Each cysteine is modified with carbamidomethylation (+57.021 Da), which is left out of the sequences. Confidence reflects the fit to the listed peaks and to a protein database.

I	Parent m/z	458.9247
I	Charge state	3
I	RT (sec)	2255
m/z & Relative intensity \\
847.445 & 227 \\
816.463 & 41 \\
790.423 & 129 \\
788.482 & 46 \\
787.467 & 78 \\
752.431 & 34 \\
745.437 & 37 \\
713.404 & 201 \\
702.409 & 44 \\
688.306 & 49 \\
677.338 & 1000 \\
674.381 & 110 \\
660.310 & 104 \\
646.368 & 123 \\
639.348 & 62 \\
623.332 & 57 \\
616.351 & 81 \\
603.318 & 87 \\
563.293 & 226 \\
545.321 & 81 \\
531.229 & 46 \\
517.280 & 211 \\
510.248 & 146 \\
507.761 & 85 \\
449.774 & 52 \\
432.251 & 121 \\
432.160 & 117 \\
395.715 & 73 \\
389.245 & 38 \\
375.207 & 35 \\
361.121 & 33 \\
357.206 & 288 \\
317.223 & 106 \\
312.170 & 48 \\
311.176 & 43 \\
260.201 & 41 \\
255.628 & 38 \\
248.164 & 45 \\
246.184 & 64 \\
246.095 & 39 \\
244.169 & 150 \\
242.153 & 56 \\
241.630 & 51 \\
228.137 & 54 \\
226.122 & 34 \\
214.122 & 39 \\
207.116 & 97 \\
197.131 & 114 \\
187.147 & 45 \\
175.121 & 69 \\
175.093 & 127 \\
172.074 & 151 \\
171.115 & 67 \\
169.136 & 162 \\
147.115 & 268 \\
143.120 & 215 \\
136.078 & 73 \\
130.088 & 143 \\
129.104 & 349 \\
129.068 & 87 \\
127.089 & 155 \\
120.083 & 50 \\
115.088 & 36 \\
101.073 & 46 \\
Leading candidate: SREHLIYDITK
Certainty: 90%
Elemental formula: C61H99N17O19; Error: +15.9 ppm; Explained intensity: 19%; Backbone bonds with an ion: 6 of 10; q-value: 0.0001; Protein: DEAD-box ATP-dependent RNA helicase CshB (cshB, A0A1D2K914); Protein's organism: Brochothrix thermosphacta; Order not fixed by the main ion series: S1-H4, Y7-D8
Annotated peaks:
129.104	y1-H2O
130.088	y1-NH3
136.078	immonium Y
147.115	y1
248.164	y2
255.628	b4++
312.170	b5++
507.761	b8++
510.248	b4
623.332	b5
639.348	y5
752.431	y6
Probably mixed in: AGINMDAVK/2 at m/z 459.75, with b2 129.068, b3 242.153, y2 246.184, y3 317.223, y4 432.251, y5 563.293, y6 677.338, y7 790.423, y8 847.445

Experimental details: Experimental condition: material: bacterial cells; medium: meat simulation medium; time: exponential growth phase. The digesting enzyme was trypsin. Spectra were acquired by HCD fragmentation; the instrument was Q Exactive HF-X.